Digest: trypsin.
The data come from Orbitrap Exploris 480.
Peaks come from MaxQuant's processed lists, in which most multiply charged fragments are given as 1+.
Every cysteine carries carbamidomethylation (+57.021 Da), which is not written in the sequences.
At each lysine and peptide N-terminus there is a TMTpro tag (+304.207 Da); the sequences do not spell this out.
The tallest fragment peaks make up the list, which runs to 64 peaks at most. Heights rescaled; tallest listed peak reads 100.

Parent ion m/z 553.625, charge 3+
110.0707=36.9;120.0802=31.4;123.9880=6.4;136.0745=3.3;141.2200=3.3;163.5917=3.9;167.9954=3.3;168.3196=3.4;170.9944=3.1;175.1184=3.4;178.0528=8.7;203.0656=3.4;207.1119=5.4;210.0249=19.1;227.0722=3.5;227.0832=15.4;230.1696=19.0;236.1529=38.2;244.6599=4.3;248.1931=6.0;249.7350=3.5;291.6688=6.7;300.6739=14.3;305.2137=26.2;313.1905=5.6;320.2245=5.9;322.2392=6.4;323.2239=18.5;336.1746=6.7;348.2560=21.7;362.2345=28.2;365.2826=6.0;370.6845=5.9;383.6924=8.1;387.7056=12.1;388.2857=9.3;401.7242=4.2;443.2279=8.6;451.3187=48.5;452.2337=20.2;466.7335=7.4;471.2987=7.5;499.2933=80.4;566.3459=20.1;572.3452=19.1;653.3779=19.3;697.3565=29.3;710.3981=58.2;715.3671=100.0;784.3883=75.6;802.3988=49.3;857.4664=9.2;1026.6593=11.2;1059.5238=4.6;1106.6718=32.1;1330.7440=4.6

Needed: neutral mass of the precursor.
The value is 1657.853 Da, the product of (m/z − 1.00728) and 3.

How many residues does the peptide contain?
A total of 10 residues.

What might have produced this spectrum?
- GHTDSFGSDK, probability 99%

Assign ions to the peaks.
110.07 imm H; 120.08 imm F; 203.07 int(DS); 291.67 b3-H2O²⁺; 300.67 b3²⁺; 305.21 whole tag; 362.23 b1; 451.32 y1; 471.30 a2; 499.29 b2; 566.35 y2; 572.35 a3; 653.38 y3; 697.36 b4-H2O; 710.40 y4; 715.37 b4; 784.39 b5-H2O; 802.40 b5; 857.47 y5; 1059.52 y7

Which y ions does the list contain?
y1, y2, y3, y4, y5 and y7.

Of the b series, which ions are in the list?
b1, b2, b3, b4 and b5.